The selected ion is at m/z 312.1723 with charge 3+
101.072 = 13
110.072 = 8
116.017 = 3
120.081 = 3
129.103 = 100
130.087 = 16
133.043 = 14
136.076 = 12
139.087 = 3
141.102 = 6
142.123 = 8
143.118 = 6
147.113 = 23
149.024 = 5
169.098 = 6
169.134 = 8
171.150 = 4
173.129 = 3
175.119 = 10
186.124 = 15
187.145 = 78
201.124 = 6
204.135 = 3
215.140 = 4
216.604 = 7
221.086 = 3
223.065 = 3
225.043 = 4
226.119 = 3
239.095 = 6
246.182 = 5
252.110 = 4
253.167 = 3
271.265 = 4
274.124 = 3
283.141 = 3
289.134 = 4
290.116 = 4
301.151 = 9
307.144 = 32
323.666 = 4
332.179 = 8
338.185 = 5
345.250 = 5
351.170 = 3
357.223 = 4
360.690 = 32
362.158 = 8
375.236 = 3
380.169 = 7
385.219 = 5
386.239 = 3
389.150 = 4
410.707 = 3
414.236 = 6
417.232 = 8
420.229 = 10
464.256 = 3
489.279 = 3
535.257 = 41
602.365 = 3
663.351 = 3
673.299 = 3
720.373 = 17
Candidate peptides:
- TIGKDIC[+57.0215]K (99%)
PTMs: carbamidomethylation on C7
Calculated mass: 933.4954 Da
Mass error: -0.3 ppm
Matched intensity: 67%
Neutral mass: 933.495 Da
Order not shown by the fragments: none
Fragment assignments: y(1) at 147.113, y(2) at 307.144, y(3) at 420.229, y(4) at 535.257, y(5) at 663.351, y(5)++ at 332.179, y(6) at 720.373, y(6)++ at 360.690, y(7)++ at 417.232, b(2) at 215.140, y(1)-H2O at 129.103, y(1)-NH3 at 130.087, y(2)-H2O at 289.134, y(2)-NH3 at 290.116, y(5)-NH3++ at 323.666, a(2) at 187.145, GK internal at 186.124, IC[+57.0215] internal at 274.124, GKD internal at 301.151, DIC[+57.0215] internal at 389.150, IGKD internal at 414.236, imm. C(cam) at 133.043

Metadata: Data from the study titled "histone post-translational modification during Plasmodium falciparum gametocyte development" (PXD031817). The sample analysed here came from Plasmodium falciparum 3D7. The sample: strain: 3D7; material: gametocytes; extract: acid-extracted histones, in-gel digest. Digestion: trypsin. The data come from Q Exactive Plus.